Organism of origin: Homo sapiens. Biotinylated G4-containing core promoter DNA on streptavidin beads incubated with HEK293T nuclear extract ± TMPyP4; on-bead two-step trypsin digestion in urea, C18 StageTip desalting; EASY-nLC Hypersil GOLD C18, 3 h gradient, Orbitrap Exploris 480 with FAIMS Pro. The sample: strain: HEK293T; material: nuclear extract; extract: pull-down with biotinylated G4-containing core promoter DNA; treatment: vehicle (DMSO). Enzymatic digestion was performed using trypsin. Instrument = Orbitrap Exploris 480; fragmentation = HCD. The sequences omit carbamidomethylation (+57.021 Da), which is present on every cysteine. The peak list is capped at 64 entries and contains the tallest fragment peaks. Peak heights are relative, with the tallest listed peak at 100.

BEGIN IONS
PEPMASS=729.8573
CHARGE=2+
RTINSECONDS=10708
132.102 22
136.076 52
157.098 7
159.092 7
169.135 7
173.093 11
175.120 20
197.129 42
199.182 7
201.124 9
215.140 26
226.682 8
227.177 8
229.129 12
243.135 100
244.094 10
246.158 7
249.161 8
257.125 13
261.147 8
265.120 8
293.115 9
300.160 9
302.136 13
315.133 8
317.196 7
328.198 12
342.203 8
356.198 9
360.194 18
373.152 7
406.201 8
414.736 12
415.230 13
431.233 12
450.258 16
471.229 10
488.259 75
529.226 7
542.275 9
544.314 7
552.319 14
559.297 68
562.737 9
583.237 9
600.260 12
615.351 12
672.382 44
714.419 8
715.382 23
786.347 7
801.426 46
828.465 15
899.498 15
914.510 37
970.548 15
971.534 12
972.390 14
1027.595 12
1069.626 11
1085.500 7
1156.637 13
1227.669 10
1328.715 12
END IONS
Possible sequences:
1. DGLNEAWADLLEL - 99%
Molecular formula: C65H99N15O23 | Calculated mass: 1457.7038 Da | Precursor error: -2.6 ppm | Matched intensity: 18% | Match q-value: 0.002 | Species: Homo sapiens | Neutral mass: 1457.700 Da
Fragment ions:
y1: 132.102
imm W: 159.092
y2-H2O: 243.135
y2: 261.147
b5: 529.226
b6-NH3: 583.237
b6: 600.260
b7: 786.347
b9: 972.390
b10: 1085.500